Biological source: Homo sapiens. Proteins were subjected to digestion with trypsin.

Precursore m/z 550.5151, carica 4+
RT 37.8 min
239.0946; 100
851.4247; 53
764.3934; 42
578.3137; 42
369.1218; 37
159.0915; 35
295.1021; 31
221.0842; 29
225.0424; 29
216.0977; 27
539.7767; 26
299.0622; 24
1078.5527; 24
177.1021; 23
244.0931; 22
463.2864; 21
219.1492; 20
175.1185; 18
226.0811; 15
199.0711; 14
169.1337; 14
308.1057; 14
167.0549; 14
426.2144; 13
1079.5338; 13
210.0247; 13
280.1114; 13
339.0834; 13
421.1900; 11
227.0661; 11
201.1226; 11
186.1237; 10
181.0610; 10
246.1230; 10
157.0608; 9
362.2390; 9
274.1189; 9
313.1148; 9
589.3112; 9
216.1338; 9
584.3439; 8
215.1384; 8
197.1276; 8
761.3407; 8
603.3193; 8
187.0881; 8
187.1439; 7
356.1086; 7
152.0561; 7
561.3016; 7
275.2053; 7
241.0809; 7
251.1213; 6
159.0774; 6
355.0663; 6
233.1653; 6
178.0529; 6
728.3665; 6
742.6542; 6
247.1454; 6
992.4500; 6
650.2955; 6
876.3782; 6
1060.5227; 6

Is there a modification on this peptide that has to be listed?
No reportable modification.

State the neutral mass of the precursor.
2198.031 Da; that is (m/z − 1.00728) times 4.

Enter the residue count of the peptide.
Length: 20 residues.

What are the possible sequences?
NEEDAGKMFVGGLSWDTSKK
Confidence: near certain
Lower-ranked matches: none close

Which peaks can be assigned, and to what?
- 159.0915: Imm-W
- 216.0977: a(2)
- 226.0811: b(2)-H2O
- 227.0661: b(2)-NH3
- 244.0931: b(2)
- 275.2053: y(2)
- 356.1086: b(3)-NH3
- 362.2390: y(3)
- 426.2144: y(7)(2+)
- 463.2864: y(4)
- 539.7767: y(10)(2+)
- 578.3137: y(5)
- 589.3112: y(11)(2+)
- 728.3665: y(13)(2+)
- 764.3934: y(6)
- 851.4247: y(7)
- 1078.5527: y(10)